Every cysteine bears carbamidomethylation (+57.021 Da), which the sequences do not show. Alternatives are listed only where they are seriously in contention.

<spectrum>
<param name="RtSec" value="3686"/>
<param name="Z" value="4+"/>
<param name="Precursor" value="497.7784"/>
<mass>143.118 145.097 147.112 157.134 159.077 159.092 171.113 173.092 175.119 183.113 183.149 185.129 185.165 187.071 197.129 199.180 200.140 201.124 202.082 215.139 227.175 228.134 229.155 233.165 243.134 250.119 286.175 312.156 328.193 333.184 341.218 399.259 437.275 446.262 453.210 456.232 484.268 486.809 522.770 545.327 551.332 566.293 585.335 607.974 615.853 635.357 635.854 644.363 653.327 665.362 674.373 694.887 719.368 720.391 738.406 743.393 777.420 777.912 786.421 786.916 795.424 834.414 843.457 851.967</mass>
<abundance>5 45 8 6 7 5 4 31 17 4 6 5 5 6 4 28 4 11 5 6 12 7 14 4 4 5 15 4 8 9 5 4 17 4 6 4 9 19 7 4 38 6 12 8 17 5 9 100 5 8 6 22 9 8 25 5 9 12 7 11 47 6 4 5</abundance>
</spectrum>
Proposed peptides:
1) TALINSTGEEVAMRKLVR	0.99
Mods: none
Formula: C84H150N26O27S
Calculated monoisotopic mass: 1987.0884 Da
Backbone bonds with an ion: 11 of 17
Species: Homo sapiens
Order not fixed by the main ion series: T1-A2, A12-V17
Explained peaks: y1 (175.12), y7^2 (437.28), y8^2 (486.81), y9^2 (551.33), y10^2 (615.85), y11^2 (644.36), y12^2 (694.89), y13^2 (738.41), y14^2 (795.42), y15^2 (851.97), b2 (173.09), b3 (286.18), b4 (399.26), y11-H2O^2 (635.36), y11-NH3^2 (635.85), y14-H2O^2 (786.42), y14-NH3^2 (786.92), y15-NH3^2 (843.46), a2 (145.10), int VA-CO (143.12), int AL-CO (157.13), int TG (159.08), int VA (171.11), int AL (185.13), int GE (187.07), int LI-CO (199.18), int IN-CO (200.14), int NS (202.08), int LI (227.18), int IN (228.13), int LIN (341.22)

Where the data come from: Organism(s): Homo sapiens. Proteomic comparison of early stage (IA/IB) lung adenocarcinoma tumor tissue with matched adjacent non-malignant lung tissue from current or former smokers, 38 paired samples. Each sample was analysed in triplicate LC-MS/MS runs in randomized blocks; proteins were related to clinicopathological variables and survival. Sample conditions: material: lung tissue; clinical group: lung adenocarcinoma tumor; method: nanoLC-MS/MS, Q Exactive Plus, data-dependent, label-free. Cleavage enzyme: trypsin. Frag. method: HCD.